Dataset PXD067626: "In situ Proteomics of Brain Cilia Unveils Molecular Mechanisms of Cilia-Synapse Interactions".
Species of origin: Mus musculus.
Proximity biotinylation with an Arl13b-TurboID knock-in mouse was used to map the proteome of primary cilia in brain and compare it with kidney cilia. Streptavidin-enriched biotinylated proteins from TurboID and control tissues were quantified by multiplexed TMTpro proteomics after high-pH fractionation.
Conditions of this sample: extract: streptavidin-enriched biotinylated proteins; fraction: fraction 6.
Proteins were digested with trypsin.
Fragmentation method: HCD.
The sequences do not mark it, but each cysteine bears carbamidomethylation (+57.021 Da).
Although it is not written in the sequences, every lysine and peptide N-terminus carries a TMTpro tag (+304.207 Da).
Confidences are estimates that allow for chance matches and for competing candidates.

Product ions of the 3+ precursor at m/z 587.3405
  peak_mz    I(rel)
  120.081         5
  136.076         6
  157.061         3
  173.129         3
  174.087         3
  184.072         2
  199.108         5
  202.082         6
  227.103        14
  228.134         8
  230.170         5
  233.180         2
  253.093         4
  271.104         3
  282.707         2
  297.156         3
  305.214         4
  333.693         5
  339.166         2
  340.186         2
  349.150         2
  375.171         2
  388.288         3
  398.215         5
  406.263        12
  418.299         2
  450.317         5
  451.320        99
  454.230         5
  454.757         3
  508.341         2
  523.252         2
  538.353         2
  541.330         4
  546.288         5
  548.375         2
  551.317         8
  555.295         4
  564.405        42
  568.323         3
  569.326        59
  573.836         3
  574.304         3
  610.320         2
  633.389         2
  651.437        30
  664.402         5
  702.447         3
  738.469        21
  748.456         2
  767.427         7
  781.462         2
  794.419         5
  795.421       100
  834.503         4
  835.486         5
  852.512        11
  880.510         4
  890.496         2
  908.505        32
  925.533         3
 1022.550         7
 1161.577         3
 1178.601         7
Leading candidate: TYPELNSSIK (secure)
PTMs: only the fixed ones | Elemental formula: C67[13C]14H132N14[15N]4O24 | Monoisotopic mass: 1759.0013 Da | Protein: Vacuolar protein sorting-associated protein 26B (Vps26b, Q8C0E2) | Position in protein: 154-163 | Species: Mus musculus | Measured neutral mass: 1759.000 Da | Cleavage: one end was not made by the enzyme | Order not shown by the fragments: P3-E4
Assignments: imm. Y = 136.076 | internal-NS-CO = 174.087 | internal-NS-H2O = 184.072 | internal-PE-CO = 199.108 | internal-NS = 202.082 | internal-PE = 227.103 | internal-LN = 228.134 | y2 2+ = 282.707 | tag ion = 305.214 | internal-PEL = 340.186 | b1 = 406.263 | y1 = 451.320 | internal-PELN = 454.230 | a2 = 541.330 | b2-H2O = 551.317 | y2 = 564.405 | b2 = 569.326 | y3 = 651.437 | y4 = 738.469 | a4 = 767.427 | b4 = 795.421 | y5-H2O = 834.503 | y5-NH3 = 835.486 | y5 = 852.512 | prec 2+ = 880.510 | b5-H2O = 890.496 | b5 = 908.505 | b6 = 1022.550 | b8-H2O = 1178.601